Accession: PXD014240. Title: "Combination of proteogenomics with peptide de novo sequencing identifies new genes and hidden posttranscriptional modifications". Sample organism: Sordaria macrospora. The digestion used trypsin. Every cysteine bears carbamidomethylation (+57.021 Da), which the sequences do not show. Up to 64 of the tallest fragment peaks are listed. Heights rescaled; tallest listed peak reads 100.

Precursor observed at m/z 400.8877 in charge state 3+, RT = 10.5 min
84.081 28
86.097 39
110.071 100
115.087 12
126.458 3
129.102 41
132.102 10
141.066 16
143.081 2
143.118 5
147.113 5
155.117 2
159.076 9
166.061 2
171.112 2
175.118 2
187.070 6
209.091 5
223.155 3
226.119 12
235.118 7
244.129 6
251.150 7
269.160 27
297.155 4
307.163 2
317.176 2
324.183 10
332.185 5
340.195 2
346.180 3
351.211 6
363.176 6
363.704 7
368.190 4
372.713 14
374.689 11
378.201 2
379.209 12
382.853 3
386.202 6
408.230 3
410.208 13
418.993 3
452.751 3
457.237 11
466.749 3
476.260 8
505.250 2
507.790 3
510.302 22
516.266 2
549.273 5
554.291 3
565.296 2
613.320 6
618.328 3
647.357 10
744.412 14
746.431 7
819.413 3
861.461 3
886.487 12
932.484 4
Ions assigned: 132.102 y1 +L, 269.160 y2 +H, 510.302 y5 +GAI, 647.357 y6 +H, 324.183 y6²⁺, 744.412 y7 +P, 372.713 y7²⁺, 408.230 y8²⁺ +A, 886.487 y9 +A, 507.790 y10²⁺ +K, 187.070 b2 +AD, 386.202 b4 +KA, 457.237 b5 +A, 554.291 b6 +P, 346.180 b7²⁺ +H, 374.689 b8²⁺ +G, 819.413 b9 +A, 410.208 b9²⁺, 932.484 b10 +I, 466.749 b10²⁺, 251.150 y2-H2O, 297.155 b3-H2O, 368.190 b4-H2O, 159.076 a2, 115.087 internal-AA-CO, 143.081 internal-AA, 235.118 internal-PH, 244.129 internal-DK, 363.176 internal-APHG, 379.209 internal-HGAI, 476.260 internal-PHGAI, 613.320 internal-PHGAIH, 84.081 imm(K-NH3), 86.097 imm(L/I), 110.071 imm(H)
Best match: ADKAAPHGAIHL
Assignment confidence: very high
PTMs: none | Formula: C53H85N17O15 | Precursor error: +0.1 ppm | Intensity explained: 73% | Cleavages seen: 10 of 11 | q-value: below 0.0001 | Taxon: Sordaria macrospora | Precursor neutral mass: 1199.641 Da | Specificity: one end was not made by the enzyme | Order taken from the database: A1-D2